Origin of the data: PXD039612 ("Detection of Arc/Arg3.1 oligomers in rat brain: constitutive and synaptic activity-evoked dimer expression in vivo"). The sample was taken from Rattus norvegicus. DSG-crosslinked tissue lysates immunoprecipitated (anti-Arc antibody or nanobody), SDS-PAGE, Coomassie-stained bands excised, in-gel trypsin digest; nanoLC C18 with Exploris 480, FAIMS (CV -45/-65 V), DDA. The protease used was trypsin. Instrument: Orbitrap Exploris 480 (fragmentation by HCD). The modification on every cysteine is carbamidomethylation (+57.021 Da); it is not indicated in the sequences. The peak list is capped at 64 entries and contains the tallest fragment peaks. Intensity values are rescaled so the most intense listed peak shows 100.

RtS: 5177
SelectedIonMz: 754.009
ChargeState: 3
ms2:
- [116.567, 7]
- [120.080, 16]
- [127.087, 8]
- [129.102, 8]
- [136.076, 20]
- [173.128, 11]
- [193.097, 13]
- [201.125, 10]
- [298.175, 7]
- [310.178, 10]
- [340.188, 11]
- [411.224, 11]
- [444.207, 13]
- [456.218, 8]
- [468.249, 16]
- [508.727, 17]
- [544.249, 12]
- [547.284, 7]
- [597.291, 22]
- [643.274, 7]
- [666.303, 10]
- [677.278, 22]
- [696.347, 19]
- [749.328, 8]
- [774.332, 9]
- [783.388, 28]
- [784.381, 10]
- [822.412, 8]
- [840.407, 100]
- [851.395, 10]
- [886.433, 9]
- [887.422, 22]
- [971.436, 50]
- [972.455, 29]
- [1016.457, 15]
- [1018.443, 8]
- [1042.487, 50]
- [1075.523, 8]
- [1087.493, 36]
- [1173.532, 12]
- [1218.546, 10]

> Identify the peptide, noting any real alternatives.
ASSQSTDPLEAMAMGSVEASYK, 0.99

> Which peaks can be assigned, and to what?
- y1-H2O, 129.102
- Y immonium, 136.076
- y2, 310.178
- int. PLE, 340.188
- int. PLEA, 411.224
- y4, 468.249
- y5, 597.291
- b7, 677.278
- y6, 696.347
- b8, 774.332
- y7, 783.388
- y8-H2O, 822.412
- y8, 840.407
- b9, 887.422
- y9, 971.436
- b10, 1016.457
- y10, 1042.487
- b11, 1087.493
- y11, 1173.532
- b12, 1218.546

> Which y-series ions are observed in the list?
y2, y4, y5, y6, y7, y8, y9, y10 and y11.